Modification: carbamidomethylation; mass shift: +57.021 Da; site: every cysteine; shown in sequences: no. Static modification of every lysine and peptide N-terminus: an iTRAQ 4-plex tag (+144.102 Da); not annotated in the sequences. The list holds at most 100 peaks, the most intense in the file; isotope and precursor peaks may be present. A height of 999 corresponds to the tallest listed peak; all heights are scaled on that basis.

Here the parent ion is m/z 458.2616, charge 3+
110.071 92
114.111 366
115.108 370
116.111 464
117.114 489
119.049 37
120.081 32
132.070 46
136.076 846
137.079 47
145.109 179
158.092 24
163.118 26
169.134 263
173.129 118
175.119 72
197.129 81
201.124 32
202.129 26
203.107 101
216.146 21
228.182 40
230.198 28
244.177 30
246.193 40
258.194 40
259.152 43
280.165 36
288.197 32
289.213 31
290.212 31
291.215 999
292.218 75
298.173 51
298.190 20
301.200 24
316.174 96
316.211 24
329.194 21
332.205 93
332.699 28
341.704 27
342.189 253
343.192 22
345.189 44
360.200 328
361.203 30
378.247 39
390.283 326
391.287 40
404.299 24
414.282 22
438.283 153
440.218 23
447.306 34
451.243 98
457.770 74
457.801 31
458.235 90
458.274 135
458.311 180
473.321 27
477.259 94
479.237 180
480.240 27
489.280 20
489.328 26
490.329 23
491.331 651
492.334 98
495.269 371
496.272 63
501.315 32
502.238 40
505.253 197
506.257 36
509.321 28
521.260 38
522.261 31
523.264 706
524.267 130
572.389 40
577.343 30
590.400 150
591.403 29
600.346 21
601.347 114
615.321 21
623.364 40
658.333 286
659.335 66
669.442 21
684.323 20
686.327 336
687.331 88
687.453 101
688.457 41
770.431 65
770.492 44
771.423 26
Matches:
#1 GGTYYPVTVK (confidence 99%)
Modified residues: only the fixed ones | Precursor mass error: -0.9 ppm | Source protein: Methylcrotonoyl-CoA carboxylase beta chain, mitochondrial (Mccc2, Q3ULD5)
Peaks accounted for:
- 291.215: y1
- 390.283: y2
- 491.331: y3
- 590.400: y4
- 687.453: y5
- 259.152: b2
- 360.200: b3
- 523.264: b4
- 686.327: b5
- 473.321: y3-H2O
- 572.389: y4-H2O
- 669.442: y5-H2O
- 342.189: b3-H2O
- 505.253: b4-H2O
- 332.205: a3
- 495.269: a4
- 658.333: a5
- 169.134: internal PV-CO
- 173.129: internal VT-CO
- 197.129: internal PV
- 201.124: internal VT
- 136.076: Imm-Y
- 145.109: tag ion
- 114.111: reporter
- 115.108: reporter
- 116.111: reporter
- 117.114: reporter
- 137.079: Imm-Y 13C
- 292.218: y1 13C
- 343.192: b3-H2O 13C
- 361.203: b3 13C
- 391.287: y2 13C
- 492.334: y3 13C
- 496.272: a4 13C
- 506.257: b4-H2O 13C
- 524.267: b4 13C
- 591.403: y4 13C
- 659.335: a5 13C
- 687.331: b5 13C
- 688.457: y5 13C

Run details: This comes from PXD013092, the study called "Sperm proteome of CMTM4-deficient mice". Sample species: Mus musculus. Cmtm4 knockout mice made by CRISPR-Cas9 show male infertility. Sperm proteins from pooled knockout and wild-type mice were compared by iTRAQ-labelled quantitative proteomics. The sample was digested using trypsin. Source instrument: Q Exactive.